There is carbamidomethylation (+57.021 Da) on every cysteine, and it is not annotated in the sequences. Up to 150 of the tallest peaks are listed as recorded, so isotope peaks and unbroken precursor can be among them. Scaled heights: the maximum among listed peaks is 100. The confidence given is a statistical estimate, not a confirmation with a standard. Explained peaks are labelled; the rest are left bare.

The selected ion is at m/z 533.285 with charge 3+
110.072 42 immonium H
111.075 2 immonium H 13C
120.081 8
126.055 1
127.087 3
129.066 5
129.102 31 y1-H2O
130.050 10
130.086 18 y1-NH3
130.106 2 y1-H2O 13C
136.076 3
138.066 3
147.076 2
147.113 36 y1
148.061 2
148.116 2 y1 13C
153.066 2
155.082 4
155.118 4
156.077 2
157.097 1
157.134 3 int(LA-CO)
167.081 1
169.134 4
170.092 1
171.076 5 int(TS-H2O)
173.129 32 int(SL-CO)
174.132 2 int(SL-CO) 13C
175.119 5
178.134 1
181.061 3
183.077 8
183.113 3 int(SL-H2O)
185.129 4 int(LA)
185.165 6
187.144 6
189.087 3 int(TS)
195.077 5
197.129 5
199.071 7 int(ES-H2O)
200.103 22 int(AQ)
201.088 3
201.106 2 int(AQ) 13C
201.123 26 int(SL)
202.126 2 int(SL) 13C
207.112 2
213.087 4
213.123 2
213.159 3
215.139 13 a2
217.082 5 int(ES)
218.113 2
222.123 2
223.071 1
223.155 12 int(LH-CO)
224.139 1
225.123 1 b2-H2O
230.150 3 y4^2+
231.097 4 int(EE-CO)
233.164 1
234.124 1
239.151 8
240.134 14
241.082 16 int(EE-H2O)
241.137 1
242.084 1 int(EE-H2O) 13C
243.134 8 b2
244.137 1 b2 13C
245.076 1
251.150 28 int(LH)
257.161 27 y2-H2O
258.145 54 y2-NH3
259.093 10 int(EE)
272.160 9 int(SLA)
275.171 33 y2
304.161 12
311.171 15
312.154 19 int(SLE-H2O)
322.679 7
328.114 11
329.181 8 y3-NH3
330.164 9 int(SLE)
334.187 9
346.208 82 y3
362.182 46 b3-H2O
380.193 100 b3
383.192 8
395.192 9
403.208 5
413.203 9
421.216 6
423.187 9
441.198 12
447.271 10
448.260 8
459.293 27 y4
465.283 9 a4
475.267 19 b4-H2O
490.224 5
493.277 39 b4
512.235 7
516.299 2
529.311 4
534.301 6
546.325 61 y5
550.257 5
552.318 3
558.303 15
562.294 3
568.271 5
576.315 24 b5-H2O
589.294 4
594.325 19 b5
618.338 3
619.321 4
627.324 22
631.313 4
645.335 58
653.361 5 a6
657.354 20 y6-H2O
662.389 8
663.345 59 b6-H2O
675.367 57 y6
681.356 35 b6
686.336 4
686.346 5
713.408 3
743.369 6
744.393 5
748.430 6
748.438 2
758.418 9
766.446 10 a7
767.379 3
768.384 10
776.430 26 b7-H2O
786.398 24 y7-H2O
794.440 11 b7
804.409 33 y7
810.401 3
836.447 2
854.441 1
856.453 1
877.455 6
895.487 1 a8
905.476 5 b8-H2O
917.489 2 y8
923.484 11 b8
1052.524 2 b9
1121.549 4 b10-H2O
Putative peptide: ELHITSLEESLAQK
ID confidence: 0.99
Modifications: none
Monoisotopic mass: 1596.8359 Da
Share of listed intensity explained: 71%
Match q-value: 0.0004
Stretches of unproven order: E1-L2

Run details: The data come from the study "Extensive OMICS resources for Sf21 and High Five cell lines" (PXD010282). Species in the dataset: Spodoptera frugiperda and Trichoplusia ni. Conditions of this sample: strain: Sf21; material: cells; extract: tryptic peptides, high pH reversed-phase prefractionated; method: MaxQuant Andromeda peak list, HCD FTMS. enzyme=trypsin. Peaks come from MaxQuant's processed lists, in which most multiply charged fragments are given as 1+.